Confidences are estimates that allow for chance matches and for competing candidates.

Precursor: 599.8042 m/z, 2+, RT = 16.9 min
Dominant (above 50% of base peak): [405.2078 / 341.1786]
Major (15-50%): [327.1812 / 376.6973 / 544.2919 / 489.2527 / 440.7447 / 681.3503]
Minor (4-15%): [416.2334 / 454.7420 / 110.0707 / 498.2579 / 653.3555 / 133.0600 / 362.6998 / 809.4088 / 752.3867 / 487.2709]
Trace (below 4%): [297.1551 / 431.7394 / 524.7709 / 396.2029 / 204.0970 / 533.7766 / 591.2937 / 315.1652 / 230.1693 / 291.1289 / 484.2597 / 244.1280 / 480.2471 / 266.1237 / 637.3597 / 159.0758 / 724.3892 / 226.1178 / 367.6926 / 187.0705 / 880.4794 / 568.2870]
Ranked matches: {"(tmt)-ADAGHAGVSAN": 0.99}
Elemental formula: C46[13C]4H80N15[15N]O18
Theoretical neutral mass: 1197.5941 Da
Matched intensity: 81%
Neutral mass: 1197.594 Da
Fragment assignments:
m/z 405.2078: b7(2+)
m/z 341.1786: b5(2+)
m/z 376.6973: b6(2+)
m/z 544.2919: b4
m/z 489.2527: b9-18(2+)
m/z 681.3503: b5
m/z 416.2334: b2
m/z 454.7420: b8(2+)
m/z 110.0707: Imm-H
m/z 498.2579: b9(2+)
m/z 653.3555: a5
m/z 133.0600: y1
m/z 809.4088: b7
m/z 752.3867: b6
m/z 487.2709: b3
m/z 524.7709: b10-18(2+)
m/z 396.2029: b7-18(2+)
m/z 204.0970: y2
m/z 533.7766: b10(2+)
m/z 591.2937: p-17(2+)
m/z 315.1652: int. AGVS
m/z 230.1693: intact tag
m/z 291.1289: y3
m/z 244.1280: int. GVS
m/z 266.1237: int. AGH
m/z 159.0758: int. SA
m/z 724.3892: a6
m/z 226.1178: int. GVS-18
m/z 367.6926: b6-18(2+)
m/z 187.0705: y2-17

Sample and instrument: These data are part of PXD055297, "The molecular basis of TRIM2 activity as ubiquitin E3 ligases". Species in the dataset: Homo sapiens and Mus musculus. Experimental condition: method: TMT isobaric labelling, high pH reversed-phase fractionation, nanoLC-MS/MS DDA; fraction: fraction 3. Digest: trypsin. Fragmentation = HCD.